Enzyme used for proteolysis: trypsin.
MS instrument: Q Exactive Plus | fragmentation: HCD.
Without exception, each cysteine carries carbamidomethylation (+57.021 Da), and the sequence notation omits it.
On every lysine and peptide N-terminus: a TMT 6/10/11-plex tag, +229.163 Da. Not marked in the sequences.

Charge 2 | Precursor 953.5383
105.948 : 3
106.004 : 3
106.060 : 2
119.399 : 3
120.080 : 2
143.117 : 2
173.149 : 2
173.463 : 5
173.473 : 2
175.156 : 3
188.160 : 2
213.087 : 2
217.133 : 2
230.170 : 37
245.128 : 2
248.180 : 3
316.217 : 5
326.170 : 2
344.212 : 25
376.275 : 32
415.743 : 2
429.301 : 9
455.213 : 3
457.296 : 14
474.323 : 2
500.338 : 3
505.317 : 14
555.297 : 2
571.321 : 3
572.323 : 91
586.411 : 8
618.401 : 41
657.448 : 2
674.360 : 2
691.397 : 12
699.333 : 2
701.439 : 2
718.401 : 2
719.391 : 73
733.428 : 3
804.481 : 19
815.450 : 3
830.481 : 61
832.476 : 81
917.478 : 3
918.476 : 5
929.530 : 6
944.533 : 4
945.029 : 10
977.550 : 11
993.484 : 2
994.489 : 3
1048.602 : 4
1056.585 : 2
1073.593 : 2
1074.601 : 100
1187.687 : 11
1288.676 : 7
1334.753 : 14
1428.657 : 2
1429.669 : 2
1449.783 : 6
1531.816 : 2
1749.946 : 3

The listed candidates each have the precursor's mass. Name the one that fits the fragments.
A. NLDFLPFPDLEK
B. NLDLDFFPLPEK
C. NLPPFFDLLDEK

A: NLDFLPFPDLEK. A count of matched b and y ions gives 17 for A, 7 for B and 6 for C.

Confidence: confident, 99%
Ion assignments:
376.275: y1
505.317: y2
618.401: y3
733.428: y4
830.481: y5
977.550: y6
1074.601: y7
1187.687: y8
1334.753: y9
1449.783: y10
344.212: b1
457.296: b2
572.323: b3
719.391: b4
832.476: b5
929.530: b6
1288.676: b9
1056.585: y7-H2O
555.297: b3-NH3
815.450: b5-NH3
316.217: a1
429.301: a2
691.397: a4
804.481: a5
944.533: parent-H2O^2
945.029: parent-NH3^2
213.087: internal-PD
217.133: internal-PF-CO
245.128: internal-PF
326.170: internal-PDL
455.213: internal-PDLE
699.333: internal-PFPDLE
120.080: immonium F
230.170: tag ion